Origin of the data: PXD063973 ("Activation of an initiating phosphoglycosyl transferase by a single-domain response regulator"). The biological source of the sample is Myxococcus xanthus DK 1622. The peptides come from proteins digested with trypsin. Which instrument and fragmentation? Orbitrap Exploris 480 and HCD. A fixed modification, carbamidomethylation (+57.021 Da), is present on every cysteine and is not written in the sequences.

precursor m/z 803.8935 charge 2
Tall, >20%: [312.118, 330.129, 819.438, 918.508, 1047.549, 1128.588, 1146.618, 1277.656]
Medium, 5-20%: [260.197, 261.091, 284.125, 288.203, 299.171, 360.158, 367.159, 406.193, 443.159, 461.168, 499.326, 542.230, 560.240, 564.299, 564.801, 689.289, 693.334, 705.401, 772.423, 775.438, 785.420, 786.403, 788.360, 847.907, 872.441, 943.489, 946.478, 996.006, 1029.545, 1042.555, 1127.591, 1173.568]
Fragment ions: y2 260.197, internal-EM 261.091, b3-H2O 312.118, b3 330.129, internal-EMV 360.158, b4-H2O 443.159, b4 461.168, b5-H2O 542.230, b5 560.240, y10-H2O(2+) 564.801, b6 689.289, y6 705.401, b7 788.360, y7 819.438, y8 918.508, y9-H2O 1029.545, y9 1047.549, y10 1146.618, y11 1277.656
Shortlist:
1. EAEMVEVNCTALLK (confidence 0.99)
Modified residues: only the fixed ones
Chemical formula: C67H115N17O24S2
Precursor error: -1.1 ppm
Explained intensity: 69%
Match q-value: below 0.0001
From protein: Oxidoreductase, short chain dehydrogenase/reductase family (MXAN_0923, Q1DDT9)
Location: 105-118
Protein's organism: Myxococcus xanthus
Precursor neutral mass: 1605.772 Da